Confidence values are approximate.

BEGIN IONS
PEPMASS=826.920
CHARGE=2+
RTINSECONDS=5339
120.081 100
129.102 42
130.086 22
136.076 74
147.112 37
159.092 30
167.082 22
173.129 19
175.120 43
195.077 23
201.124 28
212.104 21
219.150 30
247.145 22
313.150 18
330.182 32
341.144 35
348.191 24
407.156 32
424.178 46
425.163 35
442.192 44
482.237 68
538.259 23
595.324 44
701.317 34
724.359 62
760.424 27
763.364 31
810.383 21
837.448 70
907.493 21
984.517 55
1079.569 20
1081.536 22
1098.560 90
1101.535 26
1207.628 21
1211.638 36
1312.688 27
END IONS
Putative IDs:
1. (+26.02)-QGETLNFLEIGYSR (strong, 85%)
2. anything else (very weak, 15%)
Theoretical neutral mass: 1651.8206 Da | From protein: Extracellular matrix protein 1 (ECM1, Q16610) | Protein positions: 206-219 | Observed mass: 1651.825 Da
What each peak is: immonium F 120.081, immonium Y 136.076, y1 175.120, b2-NH3 195.077, b2 212.104, a3 313.150, b3 341.144, b4-H2O 424.178, b4-NH3 425.163, b4 442.192, y4 482.237, b5-NH3 538.259, y5 595.324, y6 724.359, y7 837.448, y8 984.517, y9-NH3 1081.536, y9 1098.560, y10 1211.638, y11 1312.688

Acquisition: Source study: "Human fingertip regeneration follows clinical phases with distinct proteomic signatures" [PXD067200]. The sample derives from Homo sapiens. Recorded for this sample: material: wound fluid; clinical group: fingertip amputation wound; treatment: silicone finger cap. The digestion used trypsin. Acquisition instrument: Q Exactive HF.